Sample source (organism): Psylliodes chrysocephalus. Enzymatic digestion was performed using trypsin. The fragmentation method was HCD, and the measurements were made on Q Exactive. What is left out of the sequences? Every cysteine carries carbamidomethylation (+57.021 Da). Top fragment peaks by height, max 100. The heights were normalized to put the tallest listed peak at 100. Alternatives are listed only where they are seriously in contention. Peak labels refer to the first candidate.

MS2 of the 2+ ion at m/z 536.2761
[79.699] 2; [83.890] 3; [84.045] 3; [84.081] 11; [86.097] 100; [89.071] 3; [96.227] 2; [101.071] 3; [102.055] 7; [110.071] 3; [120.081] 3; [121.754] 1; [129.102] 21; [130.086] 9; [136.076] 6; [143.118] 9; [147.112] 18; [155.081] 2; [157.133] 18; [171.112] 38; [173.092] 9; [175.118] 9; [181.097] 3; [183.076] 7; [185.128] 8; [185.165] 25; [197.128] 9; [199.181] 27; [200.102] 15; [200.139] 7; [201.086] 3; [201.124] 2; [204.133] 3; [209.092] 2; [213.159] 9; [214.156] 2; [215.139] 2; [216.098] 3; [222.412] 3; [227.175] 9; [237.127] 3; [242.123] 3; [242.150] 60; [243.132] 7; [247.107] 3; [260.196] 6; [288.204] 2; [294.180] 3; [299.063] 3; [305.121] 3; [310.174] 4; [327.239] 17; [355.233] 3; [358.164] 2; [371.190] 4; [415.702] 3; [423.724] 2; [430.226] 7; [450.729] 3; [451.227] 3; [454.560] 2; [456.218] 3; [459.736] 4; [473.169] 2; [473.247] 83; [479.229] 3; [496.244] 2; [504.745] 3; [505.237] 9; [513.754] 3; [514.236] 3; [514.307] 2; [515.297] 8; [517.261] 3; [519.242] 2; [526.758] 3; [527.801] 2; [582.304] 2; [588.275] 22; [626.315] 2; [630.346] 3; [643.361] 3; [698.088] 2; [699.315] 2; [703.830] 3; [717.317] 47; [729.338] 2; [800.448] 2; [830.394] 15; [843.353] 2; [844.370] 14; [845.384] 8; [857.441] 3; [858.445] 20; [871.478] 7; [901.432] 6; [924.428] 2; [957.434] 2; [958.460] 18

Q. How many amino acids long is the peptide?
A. 10 residues in total.

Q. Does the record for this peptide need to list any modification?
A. Nope.

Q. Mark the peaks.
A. 175.118: y1+ +R | 473.247: y4+ +PSN | 588.275: y5+ +D | 717.317: y6+ +E | 830.394: y7+ +I | 415.702: y7++ | 901.432: y8+ +A | 451.227: y8++ | 958.460: y9+ +G | 171.112: b2+ +LG | 242.150: b3+ +A | 355.233: b4+ +I | 456.218: y4-NH3+ | 699.315: y6-H2O+ | 143.118: a2+ | 214.156: a3+ | 327.239: a4+ | 157.133: AI-CO internal | 185.128: AI internal | 215.139: IE-CO internal | 243.132: IE internal | 371.190: GAIE internal | 84.045: imm E-H2O | 86.097: imm L/I | 102.055: imm E

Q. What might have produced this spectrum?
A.
#1 LGAIEDPSNR 0.99

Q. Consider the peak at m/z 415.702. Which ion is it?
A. The peak at m/z 415.702 comes from y7++, that is, the last 7 residues (IEDPSNR), charge 2+.